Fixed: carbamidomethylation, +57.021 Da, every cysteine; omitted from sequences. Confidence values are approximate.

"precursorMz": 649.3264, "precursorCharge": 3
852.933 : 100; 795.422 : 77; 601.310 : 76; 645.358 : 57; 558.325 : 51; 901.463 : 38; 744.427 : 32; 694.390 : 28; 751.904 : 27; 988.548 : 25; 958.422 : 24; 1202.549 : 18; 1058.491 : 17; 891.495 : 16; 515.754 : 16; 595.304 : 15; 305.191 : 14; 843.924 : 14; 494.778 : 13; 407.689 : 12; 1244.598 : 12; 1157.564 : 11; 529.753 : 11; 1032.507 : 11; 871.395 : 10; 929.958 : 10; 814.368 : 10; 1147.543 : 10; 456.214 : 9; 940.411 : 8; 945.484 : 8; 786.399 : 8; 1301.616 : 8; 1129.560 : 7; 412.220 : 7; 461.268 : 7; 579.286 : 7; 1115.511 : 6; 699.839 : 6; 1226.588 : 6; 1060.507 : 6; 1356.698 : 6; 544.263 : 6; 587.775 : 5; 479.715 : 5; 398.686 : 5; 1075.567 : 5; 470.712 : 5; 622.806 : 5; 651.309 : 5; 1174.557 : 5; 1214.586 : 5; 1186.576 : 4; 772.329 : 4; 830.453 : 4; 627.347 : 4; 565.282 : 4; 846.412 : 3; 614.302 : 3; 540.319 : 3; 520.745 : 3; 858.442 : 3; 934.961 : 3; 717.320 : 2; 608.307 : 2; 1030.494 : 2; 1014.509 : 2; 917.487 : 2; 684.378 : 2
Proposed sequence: SGPDSDGRVSPFVSPGVASK
Assignment confidence: confident
Competing matches: n/a
Mods: none
Molecular formula: C83H132N24O30
Calculated monoisotopic mass: 1944.9541 Da
Precursor mass error: +1.7 ppm
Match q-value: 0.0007
Residues the ladder does not order: S1-G2, G7-R8, G16-K20
Ions assigned:
412.220 int PGVAS
461.268 y5
470.712 b10-H2O²⁺
479.715 b10²⁺
494.778 y10²⁺
540.319 y6-H2O
558.325 y6
601.310 y18³⁺
627.347 y7-H2O
645.358 y7
651.309 b13²⁺
694.390 y14²⁺
744.427 y8
751.904 y15²⁺
772.329 b8
795.422 y16²⁺
843.924 y17-H2O²⁺
852.933 y17²⁺
871.395 b9
891.495 y9
901.463 y18²⁺
940.411 b10-H2O
958.422 b10
988.548 y10
1174.557 a12
1202.549 b12
1301.616 b13

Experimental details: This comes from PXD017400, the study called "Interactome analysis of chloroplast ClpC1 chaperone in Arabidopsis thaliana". The biological source of the sample is Arabidopsis thaliana. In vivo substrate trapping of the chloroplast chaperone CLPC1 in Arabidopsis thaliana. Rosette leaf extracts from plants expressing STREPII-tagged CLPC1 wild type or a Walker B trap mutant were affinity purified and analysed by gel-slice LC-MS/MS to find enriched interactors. Experimental condition: material: rosette leaf, StrepTactin affinity eluate. Protease for the digest: trypsin. For these measurements the instrument was Q Exactive.